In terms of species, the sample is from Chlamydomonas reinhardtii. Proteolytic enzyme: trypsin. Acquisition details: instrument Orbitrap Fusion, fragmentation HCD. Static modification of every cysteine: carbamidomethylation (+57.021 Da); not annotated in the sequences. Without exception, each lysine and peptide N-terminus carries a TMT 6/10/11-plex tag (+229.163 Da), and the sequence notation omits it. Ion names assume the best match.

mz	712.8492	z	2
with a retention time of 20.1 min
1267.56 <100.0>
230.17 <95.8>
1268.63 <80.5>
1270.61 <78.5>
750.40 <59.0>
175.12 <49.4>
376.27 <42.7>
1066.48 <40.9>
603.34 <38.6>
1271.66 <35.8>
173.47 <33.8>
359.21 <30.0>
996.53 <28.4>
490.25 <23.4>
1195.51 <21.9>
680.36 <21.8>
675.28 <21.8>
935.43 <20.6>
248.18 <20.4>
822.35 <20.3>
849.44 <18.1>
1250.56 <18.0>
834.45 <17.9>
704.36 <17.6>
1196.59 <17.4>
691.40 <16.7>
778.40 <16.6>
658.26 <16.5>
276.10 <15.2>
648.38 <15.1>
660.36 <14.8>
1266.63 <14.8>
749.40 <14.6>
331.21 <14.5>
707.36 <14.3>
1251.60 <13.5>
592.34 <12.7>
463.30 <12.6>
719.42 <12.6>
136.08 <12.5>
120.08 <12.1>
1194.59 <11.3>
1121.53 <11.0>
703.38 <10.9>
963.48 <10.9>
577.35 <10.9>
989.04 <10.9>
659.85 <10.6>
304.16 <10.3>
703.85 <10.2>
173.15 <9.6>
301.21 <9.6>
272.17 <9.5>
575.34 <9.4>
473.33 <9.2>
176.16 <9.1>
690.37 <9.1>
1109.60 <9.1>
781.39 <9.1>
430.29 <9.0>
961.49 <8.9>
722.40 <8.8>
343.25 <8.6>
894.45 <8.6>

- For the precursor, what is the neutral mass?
  It is 1423.684 Da, since (m/z − 1.00728) × 2 gives that value.

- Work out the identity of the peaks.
  m/z 120.08: imm. F
m/z 175.12: y1
m/z 230.17: whole tag
m/z 304.16: y2
m/z 331.21: a1
m/z 359.21: b1
m/z 490.25: b2
m/z 575.34: a3
m/z 603.34: b3
m/z 658.26: y5-NH3
m/z 675.28: y5
m/z 703.85: precursor-H2O²⁺
m/z 722.40: a4
m/z 750.40: b4
m/z 822.35: y6
m/z 935.43: y7
m/z 961.49: b6
m/z 1066.48: y8
m/z 1121.53: b7
m/z 1250.56: b8

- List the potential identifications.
  EMIFPNCER, secure

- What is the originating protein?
  RNA helicase (CHLRE_06g306850v5, A0A2K3DRJ8), residues 345 to 353.

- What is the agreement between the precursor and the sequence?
  Expected m/z 712.8468; deviation +3.3 ppm.